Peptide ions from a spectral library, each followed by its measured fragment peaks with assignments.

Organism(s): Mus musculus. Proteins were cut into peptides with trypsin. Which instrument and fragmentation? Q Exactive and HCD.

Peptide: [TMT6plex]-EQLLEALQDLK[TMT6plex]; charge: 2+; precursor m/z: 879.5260
173.150	4	?
175.157	4	?
176.160	7	?
186.153	4	?
188.160	10	?
230.170	100	intact tag
248.181	4	?
331.218	20	a1
344.213	4	?
358.229	10	?
359.213	40	b1
376.241	6	?
376.276	49	y1
459.276	11	a2
487.272	66	b2
489.360	85	y2
572.361	19	a3
600.356	48	b3
604.387	15	y3
685.445	5	a4
704.450	5	?
713.440	27	b4
715.373	5	?
732.446	10	y4
814.487	4	a5
842.483	35	b5
844.423	5	?
845.531	9	y5
871.015	4	precursor-NH3(2+)
913.520	24	b6
916.567	14	y6
1026.604	8	b7
1027.605	10	y7-H2O
1045.612	8	y7
1158.694	5	y8
1159.699	6	y8+i
1269.691	10	b9
1270.693	10	b9+i
1600.915	5	?
1601.919	6	?
Estimated confidence: very strong, 99%

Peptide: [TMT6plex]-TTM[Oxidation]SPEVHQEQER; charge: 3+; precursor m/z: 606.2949
110.072	20	imm H
116.071	7	?
142.086	11	?
144.102	10	?
146.081	5	?
158.118	100	?
160.097	8	?
170.118	8	?
172.133	5	?
175.119	8	y1
184.133	8	?
186.076	10	?
188.128	62	?
200.128	7	?
202.144	9	?
218.139	5	?
227.103	4	?
230.139	6	?
244.154	8	?
261.181	5	?
262.165	5	?
274.164	4	?
317.207	4	?
319.186	5	?
329.207	4	?
331.221	4	b1
333.202	7	?
347.217	13	?
375.249	26	?
413.694	7	y6(2+)
432.220	5	y3
432.265	4	b2
534.338	5	?
561.263	6	y4
602.334	8	b4-CH4SO
666.333	4	b4
689.321	10	y5
826.380	8	y6
828.434	9	b6-CH4SO
892.428	4	b6
Estimated confidence: very strong, 99%

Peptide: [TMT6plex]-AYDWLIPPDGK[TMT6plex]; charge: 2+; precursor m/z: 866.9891
110.072	5	?
120.081	6	?
136.076	13	imm Y
159.092	5	imm W
175.119	7	?
176.160	5	?
186.153	5	?
188.160	7	?
201.124	4	?
230.170	91	intact tag
258.145	4	?
273.212	14	a1
301.208	25	b1
315.259	7	?
343.255	8	?
376.276	21	y1
385.172	4	?
433.298	98	y2
436.276	4	a2
464.271	11	b2
507.314	5	?
548.324	9	y3
571.365	4	?
579.298	100	b3
585.304	4	?
587.311	5	?
645.377	23	y4
709.410	3	?
724.419	6	y5-H2O
727.396	6	?
735.389	5	?
737.382	8	a4
742.430	76	y5
765.377	44	b4
810.458	3	?
836.013	5	?
850.466	11	a5
855.512	6	y6
878.462	45	b5
991.545	10	b6
Estimated confidence: very strong, 99%

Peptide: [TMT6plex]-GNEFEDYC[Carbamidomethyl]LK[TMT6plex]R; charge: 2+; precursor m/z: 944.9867
158.130	6	?
158.136	9	?
175.119	31	y1
176.159	4	?
186.153	8	?
188.160	12	?
230.170	100	intact tag
259.197	10	a1
287.191	14	b1
373.239	11	a2
376.275	12	?
401.236	18	b2
484.781	13	y5(2+)
502.282	20	a3
530.277	38	b3
649.352	8	a4
677.349	12	b4
680.849	4	?
806.388	11	b5
813.450	6	?
844.431	4	?
849.429	6	?
858.419	9	?
866.425	7	?
866.932	19	?
915.468	16	?
921.415	50	b6
928.464	10	?
936.472	14	precursor-NH3(2+)
936.973	25	precursor-NH3(2+)+i
951.529	11	y5-NH3
968.556	46	y5
1083.584	7	y6
1084.589	8	y6+i
1576.739	4	?
1673.810	4	?
1714.822	6	?
1715.812	9	?
1731.842	11	?
1732.828	20	?
Estimated confidence: very strong, 99%

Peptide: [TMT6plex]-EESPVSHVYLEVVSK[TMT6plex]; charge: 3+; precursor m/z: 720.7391
110.072	100	imm H
136.076	7	imm Y
175.120	5	?
179.093	8	?
197.104	11	int(SH-CO)
209.140	3	?
225.099	4	int(SH)
230.171	36	intact tag
243.134	3	int(LE)
248.181	3	?
249.160	4	int(YL-CO)
277.155	3	int(YL)
327.669	3	?
336.675	4	?
359.213	5	b1
376.276	23	y1
429.725	4	?
447.314	3	?
463.309	38	y2
475.251	6	?
484.257	15	?
488.257	9	b2
489.249	31	b7-H2O(2+)
498.254	39	b7(2+)
533.790	7	?
547.788	19	b8(2+)
557.278	5	b3-H2O
562.377	25	y3
575.288	17	b3
610.341	3	?
629.321	10	b9(2+)
661.446	14	y4
743.414	6	a5
771.410	22	b5
790.489	10	y5
830.447	4	a6
840.431	27	b6-H2O
858.442	40	b6
903.574	7	y6
1066.635	9	y7
Estimated confidence: very strong, 99%